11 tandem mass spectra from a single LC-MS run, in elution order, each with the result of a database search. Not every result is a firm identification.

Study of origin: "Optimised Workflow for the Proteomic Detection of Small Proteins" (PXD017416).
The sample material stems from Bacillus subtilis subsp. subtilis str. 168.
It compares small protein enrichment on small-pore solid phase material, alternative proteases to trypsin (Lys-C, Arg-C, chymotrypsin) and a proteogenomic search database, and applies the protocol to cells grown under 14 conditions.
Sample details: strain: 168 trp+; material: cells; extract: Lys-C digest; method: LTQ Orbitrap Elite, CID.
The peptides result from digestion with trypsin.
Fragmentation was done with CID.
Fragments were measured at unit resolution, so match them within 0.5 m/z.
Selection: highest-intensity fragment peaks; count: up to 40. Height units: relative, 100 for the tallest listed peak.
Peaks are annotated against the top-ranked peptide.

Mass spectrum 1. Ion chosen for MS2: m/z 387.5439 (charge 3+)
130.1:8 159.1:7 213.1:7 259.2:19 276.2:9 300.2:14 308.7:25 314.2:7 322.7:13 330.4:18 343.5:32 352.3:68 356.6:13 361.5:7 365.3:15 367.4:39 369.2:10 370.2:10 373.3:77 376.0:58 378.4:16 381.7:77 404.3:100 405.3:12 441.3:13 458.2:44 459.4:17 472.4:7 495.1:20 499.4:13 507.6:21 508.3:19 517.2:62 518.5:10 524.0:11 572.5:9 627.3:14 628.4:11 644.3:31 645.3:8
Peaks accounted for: y(3) 404.3 | y(4) 517.2 | y(4)(2+) 259.2 | y(5)(2+) 352.3 | y(7)(2+) 495.1 | y(7)(3+) 330.4 | b(3) 458.2 | b(4) 644.3 | b(4)(2+) 322.7 | b(7)(2+) 507.6 | y(1)-17 130.1 | b(3)-17 441.3 | precursor-18(3+) 381.7 | immonium W 159.1 | y(3) isotope 405.3 | b(3) isotope 459.4 | b(4) isotope 645.3
Suggested sequence: (carb)-EREWLTRK, 0.85
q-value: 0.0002 | Protein's organism: Bacillus subtilis

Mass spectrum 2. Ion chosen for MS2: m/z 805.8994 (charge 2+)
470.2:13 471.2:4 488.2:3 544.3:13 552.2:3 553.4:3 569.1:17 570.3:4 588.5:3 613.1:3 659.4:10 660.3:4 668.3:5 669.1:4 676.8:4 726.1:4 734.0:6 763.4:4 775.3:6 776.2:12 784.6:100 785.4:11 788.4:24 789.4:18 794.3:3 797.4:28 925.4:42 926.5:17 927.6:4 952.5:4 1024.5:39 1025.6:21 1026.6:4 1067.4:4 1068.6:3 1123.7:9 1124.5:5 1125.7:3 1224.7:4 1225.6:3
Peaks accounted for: y(5) 544.3 | y(6) 659.4 | y(7) 788.4 | y(8) 925.4 | y(9) 1024.5 | y(10) 1123.7 | y(11) 1224.7 | y(12)(2+) 676.8 | y(13)(2+) 734.0 | b(4) 488.2 | b(8) 952.5 | b(9) 1067.4 | b(4)-18 470.2 | b(5)-18 569.1 | b(6)-18 668.3 | y(6) isotope 660.3 | y(8) isotope 926.5 | y(9) isotope 1025.6 | b(9) isotope 1068.6 | y(10) isotope 1124.5 | y(11) isotope 1225.6
Suggested sequence: (carb)-TNQTVVHEDNAAIR, 0.80

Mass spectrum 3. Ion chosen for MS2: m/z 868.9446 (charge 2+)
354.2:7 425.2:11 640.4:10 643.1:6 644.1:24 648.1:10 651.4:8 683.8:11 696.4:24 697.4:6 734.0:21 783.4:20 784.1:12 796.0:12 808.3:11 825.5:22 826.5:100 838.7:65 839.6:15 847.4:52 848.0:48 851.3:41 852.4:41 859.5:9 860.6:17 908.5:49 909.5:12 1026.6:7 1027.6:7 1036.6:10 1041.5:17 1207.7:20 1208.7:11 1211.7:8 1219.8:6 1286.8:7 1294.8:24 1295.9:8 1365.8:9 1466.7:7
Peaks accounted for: y(6) 696.4 | y(8) 908.5 | y(9) 1036.6 | y(11) 1207.7 | y(12) 1294.8 | y(12)(2+) 648.1 | y(13) 1365.8 | y(13)(2+) 683.8 | y(14) 1466.7 | y(14)(2+) 734.0 | y(15)(2+) 783.4 | b(10) 1041.5 | b(15)(2+) 796.0 | b(3)-18 354.2 | b(4)-18 425.2 | b(12)-18 1211.7 | y(6) isotope 697.4 | y(8) isotope 909.5 | y(11) isotope 1208.7 | y(12) isotope 1295.9
Suggested sequence: (carb)-QVTASGNKPDTSFITK, 0.45 / (carb)-QVTASGNKPDTSFLTK, 0.45

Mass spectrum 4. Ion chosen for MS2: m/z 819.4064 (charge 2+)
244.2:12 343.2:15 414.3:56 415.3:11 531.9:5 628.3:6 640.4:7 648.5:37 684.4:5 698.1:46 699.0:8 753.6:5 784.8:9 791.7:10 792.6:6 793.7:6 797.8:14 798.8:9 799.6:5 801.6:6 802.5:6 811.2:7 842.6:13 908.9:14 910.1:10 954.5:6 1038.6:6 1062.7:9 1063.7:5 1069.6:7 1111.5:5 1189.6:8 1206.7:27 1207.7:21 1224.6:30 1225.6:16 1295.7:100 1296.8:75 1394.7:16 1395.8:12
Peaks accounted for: y(4) 414.3 | y(6) 628.3 | y(7) 791.7 | y(8) 954.5 | y(9) 1069.6 | y(11) 1295.7 | y(11)(2+) 648.5 | y(12) 1394.7 | y(12)(2+) 698.1 | b(2) 244.2 | b(3) 343.2 | b(6) 684.4 | b(9) 1111.5 | b(10) 1224.6 | y(13)-18(2+) 753.6 | b(10)-18 1206.7 | y(4) isotope 415.3 | y(7) isotope 792.6 | b(10)-18 isotope 1207.7 | b(10) isotope 1225.6 | y(11) isotope 1296.8 | y(12) isotope 1395.8
Suggested sequence: (cam)-GEVPEDYYTIPLGK, 0.70

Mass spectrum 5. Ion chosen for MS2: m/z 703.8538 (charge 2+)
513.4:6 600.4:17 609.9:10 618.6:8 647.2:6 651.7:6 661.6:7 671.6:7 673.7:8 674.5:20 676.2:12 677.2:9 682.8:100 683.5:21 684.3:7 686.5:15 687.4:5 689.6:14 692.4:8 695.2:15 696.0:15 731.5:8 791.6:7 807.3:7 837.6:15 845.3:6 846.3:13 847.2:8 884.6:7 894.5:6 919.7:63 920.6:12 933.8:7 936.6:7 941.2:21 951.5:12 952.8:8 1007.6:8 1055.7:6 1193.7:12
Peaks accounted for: y(5) 600.4 | y(6) 731.5 | y(7) 894.5 | y(8) 951.5 | y(10) 1193.7 | b(5) 513.4 | b(7) 807.3 | precursor-18(2+) 695.2
Suggested sequence: (carb)-AVELGYMPQEVK, 0.40

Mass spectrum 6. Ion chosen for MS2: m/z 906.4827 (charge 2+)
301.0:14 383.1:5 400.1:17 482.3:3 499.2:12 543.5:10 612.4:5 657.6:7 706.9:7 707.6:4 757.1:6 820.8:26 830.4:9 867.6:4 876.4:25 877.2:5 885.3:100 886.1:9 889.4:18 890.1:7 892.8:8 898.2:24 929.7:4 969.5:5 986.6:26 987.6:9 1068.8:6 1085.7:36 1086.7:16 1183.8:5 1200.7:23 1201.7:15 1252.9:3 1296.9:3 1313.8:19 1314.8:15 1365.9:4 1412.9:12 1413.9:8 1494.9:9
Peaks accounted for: y(7) 830.4 | y(8) 929.7 | y(9) 986.6 | y(10) 1085.7 | y(10)(2+) 543.5 | y(11) 1200.7 | y(12) 1313.8 | y(12)(2+) 657.6 | y(13) 1412.9 | y(13)(2+) 706.9 | y(16)(2+) 820.8 | b(4) 400.1 | b(5) 499.2 | b(6) 612.4 | b(12) 1252.9 | b(13) 1365.9 | y(9)-17 969.5 | y(11)-17 1183.8 | y(12)-17 1296.9 | b(5)-17 482.3 | b(14) or y(14)-17 1494.9 | y(9) isotope 987.6 | y(10) isotope 1086.7 | y(11) isotope 1201.7 | y(12) isotope 1314.8 | y(13) isotope 1413.9
Suggested sequence: (carb)-EGAVVIDVGVNRLENGK, 0.90
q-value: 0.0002 | Protein's organism: Bacillus subtilis

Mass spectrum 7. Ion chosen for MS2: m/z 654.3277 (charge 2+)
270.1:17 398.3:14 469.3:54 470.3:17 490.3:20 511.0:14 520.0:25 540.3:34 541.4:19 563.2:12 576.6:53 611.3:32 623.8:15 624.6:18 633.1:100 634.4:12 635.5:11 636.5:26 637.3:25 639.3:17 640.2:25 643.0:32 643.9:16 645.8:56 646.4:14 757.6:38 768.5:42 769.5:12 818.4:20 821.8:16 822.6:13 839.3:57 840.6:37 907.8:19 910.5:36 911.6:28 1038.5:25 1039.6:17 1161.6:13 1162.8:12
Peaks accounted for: y(4) 490.3 | y(6) 768.5 | y(7) 839.3 | y(8) 910.5 | y(9) 1038.5 | y(9)(2+) 520.0 | y(10)(2+) 576.6 | b(2) 270.1 | b(3) 398.3 | b(4) 469.3 | b(5) 540.3 | b(7) 818.4 | b(10) 1161.6 | precursor-18(2+) 645.8 | b(4) isotope 470.3 | y(6) isotope 769.5 | y(9) isotope 1039.6 | b(10) isotope 1162.8
Suggested sequence: (carb)-LIQAADYDVEK, 0.85
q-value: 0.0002 | Protein's organism: Bacillus subtilis

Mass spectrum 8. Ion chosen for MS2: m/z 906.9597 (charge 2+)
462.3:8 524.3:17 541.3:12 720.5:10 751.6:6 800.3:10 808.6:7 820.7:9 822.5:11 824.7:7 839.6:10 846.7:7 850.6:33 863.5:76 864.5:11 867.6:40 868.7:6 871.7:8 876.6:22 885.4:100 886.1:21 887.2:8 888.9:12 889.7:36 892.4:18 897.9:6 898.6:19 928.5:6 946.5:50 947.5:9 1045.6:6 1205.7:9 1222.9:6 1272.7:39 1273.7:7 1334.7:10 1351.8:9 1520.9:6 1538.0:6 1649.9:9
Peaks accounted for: y(3) 462.3 | y(5) 720.5 | y(7) 946.5 | y(8) 1045.6 | y(10) 1272.7 | b(4) 541.3 | b(7) 867.6 | b(10) 1222.9 | b(11) 1351.8 | b(12) 1538.0 | y(7)-18 928.5 | b(4)-17 524.3 | b(6)-17 751.6 | b(7)-17 850.6 | b(10)-17 1205.7 | b(11)-17 1334.7 | b(12)-17 1520.9 | b(13)-17 1649.9 | a(7) 839.6 | precursor-18(2+) 897.9 | b(7) isotope 868.7 | y(7) isotope 947.5 | y(10) isotope 1273.7
Suggested sequence: (carb)-RILDVQVPEEEWEK, 0.80

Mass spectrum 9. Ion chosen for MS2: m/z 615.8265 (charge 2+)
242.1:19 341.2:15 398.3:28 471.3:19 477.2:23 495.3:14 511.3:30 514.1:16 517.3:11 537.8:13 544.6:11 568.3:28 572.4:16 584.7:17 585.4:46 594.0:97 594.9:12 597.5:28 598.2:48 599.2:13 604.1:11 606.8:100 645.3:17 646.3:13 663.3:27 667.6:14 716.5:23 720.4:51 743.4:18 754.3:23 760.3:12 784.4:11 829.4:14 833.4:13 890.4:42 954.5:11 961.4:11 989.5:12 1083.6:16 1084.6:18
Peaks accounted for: y(4) 477.2 | y(5) 663.3 | y(6) 720.4 | y(7) 833.4 | y(8) 890.4 | y(9) 989.5 | y(9)(2+) 495.3 | b(2) 242.1 | b(3) 341.2 | b(4) 398.3 | b(5) 511.3 | b(6) 568.3 | b(7) 754.3 | b(10) 1084.6 | y(5)-18 645.3 | precursor-18(2+) 606.8
Suggested sequence: (carb)-VVVGLGWDTNK, 0.90
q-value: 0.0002 | Protein's organism: Bacillus subtilis

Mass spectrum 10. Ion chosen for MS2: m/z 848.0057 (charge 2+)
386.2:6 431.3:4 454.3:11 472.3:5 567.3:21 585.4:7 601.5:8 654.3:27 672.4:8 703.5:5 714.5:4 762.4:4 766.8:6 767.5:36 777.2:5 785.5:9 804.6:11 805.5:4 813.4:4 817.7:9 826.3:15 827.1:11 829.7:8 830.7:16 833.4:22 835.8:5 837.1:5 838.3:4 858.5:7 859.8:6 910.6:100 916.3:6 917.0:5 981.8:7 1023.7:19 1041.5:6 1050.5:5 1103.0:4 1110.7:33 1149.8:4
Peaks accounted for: y(5) 431.3 | y(7) 601.5 | y(8) 714.5 | y(10) 910.6 | y(11) 1023.7 | y(12) 1110.7 | b(4) 472.3 | b(5) 585.4 | b(6) 672.4 | b(7) 785.5 | b(4)-18 454.3 | b(5)-18 567.3 | b(7)-18 767.5 | b(6)-18 or y(14)-18(2+) 654.3
Suggested sequence: (cam)-IAETLSIPVIGIGAGVK, 0.65

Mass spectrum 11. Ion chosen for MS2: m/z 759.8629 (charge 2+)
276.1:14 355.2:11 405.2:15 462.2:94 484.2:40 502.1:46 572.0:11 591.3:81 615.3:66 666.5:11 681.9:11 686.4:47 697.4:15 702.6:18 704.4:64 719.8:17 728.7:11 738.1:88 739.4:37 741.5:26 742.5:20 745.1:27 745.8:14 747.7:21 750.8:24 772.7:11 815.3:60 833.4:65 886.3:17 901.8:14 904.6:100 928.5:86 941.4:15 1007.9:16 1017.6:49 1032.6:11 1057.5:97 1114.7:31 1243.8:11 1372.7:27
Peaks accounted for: y(2) 276.1 | y(3) 405.2 | y(4) 462.2 | y(5) 591.3 | y(6) 704.4 | y(7) 833.4 | y(8) 904.6 | y(9) 1017.6 | y(12)(2+) 681.9 | b(4) 502.1 | b(5) 615.3 | b(6) 686.4 | b(7) 815.3 | b(8) 928.5 | b(9) 1057.5 | b(10) 1114.7 | b(11) 1243.8 | b(12) 1372.7 | b(3)-18 355.2 | b(4)-18 484.2 | precursor-18(2+) 750.8
Suggested sequence: (carb)-IESEIAELEGEEK, 0.90
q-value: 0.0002 | Protein's organism: Bacillus subtilis